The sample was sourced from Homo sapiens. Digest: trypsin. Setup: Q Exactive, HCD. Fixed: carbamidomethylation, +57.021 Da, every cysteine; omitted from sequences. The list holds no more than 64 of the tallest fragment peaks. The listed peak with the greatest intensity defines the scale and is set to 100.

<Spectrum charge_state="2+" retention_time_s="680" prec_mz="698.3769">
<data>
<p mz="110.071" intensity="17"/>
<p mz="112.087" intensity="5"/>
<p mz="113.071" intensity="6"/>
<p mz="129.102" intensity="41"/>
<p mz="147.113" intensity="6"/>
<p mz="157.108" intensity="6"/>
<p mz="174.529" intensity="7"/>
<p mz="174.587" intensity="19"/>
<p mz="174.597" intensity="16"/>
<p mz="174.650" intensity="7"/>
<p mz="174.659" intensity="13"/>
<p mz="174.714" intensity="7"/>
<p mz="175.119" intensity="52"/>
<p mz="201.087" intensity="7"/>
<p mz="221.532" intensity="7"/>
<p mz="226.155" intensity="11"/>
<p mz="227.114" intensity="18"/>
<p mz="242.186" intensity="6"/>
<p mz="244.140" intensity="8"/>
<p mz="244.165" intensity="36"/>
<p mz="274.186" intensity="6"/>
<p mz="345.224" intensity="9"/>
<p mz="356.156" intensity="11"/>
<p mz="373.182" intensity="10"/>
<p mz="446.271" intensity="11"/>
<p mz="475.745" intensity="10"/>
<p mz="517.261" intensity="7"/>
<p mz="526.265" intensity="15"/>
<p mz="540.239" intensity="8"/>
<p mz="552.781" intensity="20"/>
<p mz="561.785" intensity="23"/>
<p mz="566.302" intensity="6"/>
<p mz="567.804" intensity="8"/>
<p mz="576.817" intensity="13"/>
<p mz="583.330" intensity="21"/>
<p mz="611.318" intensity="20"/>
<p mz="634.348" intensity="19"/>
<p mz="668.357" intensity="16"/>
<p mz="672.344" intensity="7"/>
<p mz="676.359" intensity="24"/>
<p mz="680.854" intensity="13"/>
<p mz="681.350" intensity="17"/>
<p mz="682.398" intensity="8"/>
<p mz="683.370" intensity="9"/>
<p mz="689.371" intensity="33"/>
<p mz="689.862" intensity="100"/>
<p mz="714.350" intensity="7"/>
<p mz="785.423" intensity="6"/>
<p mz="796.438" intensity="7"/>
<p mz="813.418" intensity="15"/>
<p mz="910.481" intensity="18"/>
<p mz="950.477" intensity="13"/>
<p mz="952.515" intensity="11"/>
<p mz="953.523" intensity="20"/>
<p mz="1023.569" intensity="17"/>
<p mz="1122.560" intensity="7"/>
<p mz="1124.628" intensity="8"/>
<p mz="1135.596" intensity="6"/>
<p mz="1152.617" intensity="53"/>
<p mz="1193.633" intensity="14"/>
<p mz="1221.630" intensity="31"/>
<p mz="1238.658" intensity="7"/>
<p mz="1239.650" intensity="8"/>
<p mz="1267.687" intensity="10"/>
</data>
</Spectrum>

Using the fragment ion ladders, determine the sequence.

The precursor, m/z 698.3769 with charge state 2+, has neutral mass 1394.739 Da.

y-ion series, C-terminus onward, starting at 19.018 (water plus a proton):
y1 175.119: +156.101 = R
y2 274.186: +99.067 = V
y3 345.224: +71.038 = A
y4 446.271: +101.047 = T
y5 583.330: +137.059 = H
y6 682.398: +99.068 = V
y7 796.438: +114.040 = N
y8 910.481: +114.043 = N
y9 1023.569: +113.088 = L/I
y10 1152.617: +129.048 = E
Last y ion to whole peptide (MH+): 243.13 = a gap that fits D + K, or R + S (order open)

b ions: N-terminus first, starting mass one proton (1.007):
b2 244.140: +243.133 = a gap that fits D + K, or R + S (order open)
b3 373.182: +129.042 = E
b? 714.350: +341.168 = a stretch of undetermined residues
b? 813.418: +99.068 = V
b? 950.477: +137.059 = H
b? 1122.560: +172.083 = a gap that fits A + T (order open)
b? 1221.630: +99.070 = V
Mass difference, last b ion to MH+ minus H2O: 156.11 = R

So far the sequence reads {243.133}ELNNVHTAVR, with masses in place of the unread parts. Read L as L or I.

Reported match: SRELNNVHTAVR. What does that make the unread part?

243.133: SR, 243.133 by calculation
Whole peptide: calculated 1394.738 Da, measured 1394.739.

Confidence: 0.99
Matched peaks: 110.071 [Imm-H], 112.087 [Imm-R-NH3], 157.108 [y1-H2O], 175.119 [y1], 227.114 [b2-NH3], 244.140 [b2], 274.186 [y2], 345.224 [y3], 356.156 [b3-NH3], 373.182 [b3], 446.271 [y4], 475.745 [b8++], 517.261 [b9-H2O++], 526.265 [b9++], 552.781 [b10-H2O++], 561.785 [b10++], 566.302 [y5-NH3], 567.804 [y10-H2O++], 583.330 [y5], 611.318 [b11++], 682.398 [y6], 689.371 [p-H2O++], 689.862 [p-NH3++], 714.350 [b6], 785.423 [a7], 796.438 [y7], 813.418 [b7], 910.481 [y8], 950.477 [b8], 1023.569 [y9], 1122.560 [b10], 1152.617 [y10], 1193.633 [a11], 1221.630 [b11]